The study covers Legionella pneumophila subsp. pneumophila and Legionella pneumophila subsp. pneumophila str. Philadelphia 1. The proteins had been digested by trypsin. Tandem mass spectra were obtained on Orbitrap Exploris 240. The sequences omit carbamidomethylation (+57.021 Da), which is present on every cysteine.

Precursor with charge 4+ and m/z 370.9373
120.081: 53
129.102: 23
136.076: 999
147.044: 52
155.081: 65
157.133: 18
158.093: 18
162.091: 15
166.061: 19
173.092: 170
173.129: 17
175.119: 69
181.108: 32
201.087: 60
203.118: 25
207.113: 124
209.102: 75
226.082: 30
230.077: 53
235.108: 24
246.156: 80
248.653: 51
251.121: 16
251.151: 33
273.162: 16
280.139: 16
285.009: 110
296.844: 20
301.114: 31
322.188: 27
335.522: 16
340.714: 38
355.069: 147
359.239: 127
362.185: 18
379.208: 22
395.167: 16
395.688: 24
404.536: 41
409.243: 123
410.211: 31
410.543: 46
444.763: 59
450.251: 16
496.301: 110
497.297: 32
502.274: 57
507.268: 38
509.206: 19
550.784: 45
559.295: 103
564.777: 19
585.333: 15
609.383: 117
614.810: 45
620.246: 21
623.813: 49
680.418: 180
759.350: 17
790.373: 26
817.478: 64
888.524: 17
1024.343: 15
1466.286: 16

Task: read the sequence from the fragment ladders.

The precursor at m/z 370.9373, charge 4+, has a neutral mass of 1479.720 Da.

Here is the y series, read from the C-terminus and starting from water plus a proton (19.018):
y1 175.119: +156.101 = R
y2 246.156: +71.037 = A
y3 359.239: +113.083 = L/I
y4 496.301: +137.062 = H
y5 609.383: +113.082 = L/I
y6 680.418: +71.035 = A
y7 817.478: +137.060 = H
y8 888.524: +71.046 = A
Mass difference, last y ion to MH+: 592.20 = a gap of unknown composition

Reading, N- to C-terminus: [592.20 Da]AHALHLAR (unresolved stretches are given as masses). Each L may be isoleucine.

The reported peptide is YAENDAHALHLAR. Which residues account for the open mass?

YAEND weighs 592.213, for the gap of 592.20.
Peptide mass: 1479.722 Da (calculated).

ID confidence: very high, 99%
Peak annotations: y1 +R 175.12 | y2 +A 246.16 | y3 +L 359.24 | y4 +H 496.30 | y4++ 248.65 | y5 +L 609.38 | y6 +A 680.42 | y6++ 340.71 | y7 +H 817.48 | y7++ 409.24 | y7+++ 273.16 | y8 +A 888.52 | y8++ 444.76 | y8+++ 296.84 | y9++ +D 502.27 | y10++ +N 559.30 | y11++ +E 623.81 | b2 +YA 235.11 | y1-NH3 158.09 | y10-NH3++ 550.78 | y11-H2O++ 614.81 | a2 207.11 | internal AE-CO 173.09 | internal AH-CO 181.11 | internal AE 201.09 | internal AH 209.10 | internal ND 230.08 | internal LH 251.15 | internal AHA 280.14 | internal NDA 301.11 | internal HAL 322.19 | internal DAHA 395.17 | Imm-Y 136.08